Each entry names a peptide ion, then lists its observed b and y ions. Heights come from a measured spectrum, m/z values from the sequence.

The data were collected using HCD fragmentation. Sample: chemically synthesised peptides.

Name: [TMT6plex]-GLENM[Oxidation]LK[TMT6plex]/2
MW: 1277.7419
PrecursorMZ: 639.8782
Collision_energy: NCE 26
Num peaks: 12
287.192 30 b1
376.276 84 y1
400.276 58 b2
489.360 39 y2
529.318 100 b3
636.395 14 y3
643.361 40 b4
750.438 55 y4
790.397 20 b5
879.481 33 y5
903.481 29 b6
992.565 9 y6

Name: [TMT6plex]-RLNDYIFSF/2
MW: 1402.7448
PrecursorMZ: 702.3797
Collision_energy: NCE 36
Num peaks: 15
166.086 16 y1
253.118 22 y2
364.716 100 b4(2+)
386.271 3 b1
400.187 2 y3
446.248 55 b5(2+)
502.790 39 b6(2+)
576.324 20 b7(2+)
613.398 2 b3
619.840 9 b8(2+)
728.425 45 b4
891.489 43 b5
1004.573 25 b6
1151.641 6 b7
1238.673 2 b8

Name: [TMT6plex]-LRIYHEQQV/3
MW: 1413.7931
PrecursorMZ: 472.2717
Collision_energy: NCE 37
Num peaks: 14
118.086 10 y1
246.145 2 y2
250.181 9 b2(2+)
306.723 2 b3(2+)
343.254 3 b1
388.255 15 b4(2+)
456.784 100 b5(2+)
521.306 86 b6(2+)
585.335 44 b7(2+)
612.439 2 b3
649.364 6 b8(2+)
775.503 9 b4
912.562 3 b5
1041.604 4 b6

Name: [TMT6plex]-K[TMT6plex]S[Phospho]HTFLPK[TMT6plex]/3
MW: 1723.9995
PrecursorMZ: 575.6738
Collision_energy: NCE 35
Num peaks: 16
237.168 3 y2(2+)
293.710 1 y3(2+)
294.218 8 b1(2+)
376.276 22 y1
377.717 10 b2(2+)
446.246 3 b3(2+)
473.328 100 y2
486.297 3 y6(2+)
496.770 3 b4(2+)
586.413 16 y3
587.428 6 b1
626.846 8 b6(2+)
733.481 13 y4
834.529 7 y5
971.588 5 y6
992.533 2 b4

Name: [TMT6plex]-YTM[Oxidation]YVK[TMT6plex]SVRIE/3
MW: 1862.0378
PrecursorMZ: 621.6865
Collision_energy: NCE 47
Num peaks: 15
148.060 14 y1
261.145 17 y2
393.234 100 b1
417.246 23 y3
480.806 11 y6(2+)
494.281 95 b2
516.314 32 y4
530.340 15 y7(2+)
603.346 57 y5
611.871 20 y8(2+)
641.317 26 b3
960.604 22 y6
1059.672 19 y7
1222.736 12 y8
1470.819 17 y10

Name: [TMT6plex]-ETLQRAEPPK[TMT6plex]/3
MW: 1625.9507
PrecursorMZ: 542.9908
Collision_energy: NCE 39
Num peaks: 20
237.168 5 y2(2+)
285.694 24 y3(2+)
359.213 10 b1
376.276 45 y1
429.256 30 b5(2+)
460.260 11 b2
463.785 3 y6(2+)
464.774 11 b6(2+)
473.328 41 y2
527.814 1 y7(2+)
529.296 100 b7(2+)
570.381 83 y3
573.345 21 b3
577.822 6 b8(2+)
584.356 4 y8(2+)
626.348 2 b9(2+)
634.880 15 y9(2+)
701.403 8 b4
770.461 6 y5
1057.584 5 b7

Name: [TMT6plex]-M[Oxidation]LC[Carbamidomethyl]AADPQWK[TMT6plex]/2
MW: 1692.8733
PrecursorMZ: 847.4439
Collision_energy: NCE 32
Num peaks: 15
376.276 18 y1
377.206 7 b1
490.290 2 b2
562.355 17 y2
650.320 3 b3
690.414 3 y3
787.466 100 y4
792.395 2 b5
902.493 6 y5
907.422 13 b6
973.530 4 y6
1044.568 4 y7
1132.533 1 b8
1204.598 4 y8
1317.682 3 y9

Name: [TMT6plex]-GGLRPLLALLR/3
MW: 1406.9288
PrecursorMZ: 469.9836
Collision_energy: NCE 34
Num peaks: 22
175.119 70 y1
288.203 5 y2
293.208 16 y5(2+)
307.203 96 b4(2+)
344.213 14 b2
355.729 3 b5(2+)
398.276 17 y7(2+)
401.287 9 y3
412.271 7 b6(2+)
457.297 31 b3
468.813 15 b7(2+)
472.324 45 y4
504.332 69 b8(2+)
560.874 100 b9(2+)
561.380 50 y10(2+)
585.408 39 y5
617.416 48 b10(2+)
698.492 9 y6
795.545 77 y7
1007.656 4 b8
1120.740 6 b9
1121.752 3 y10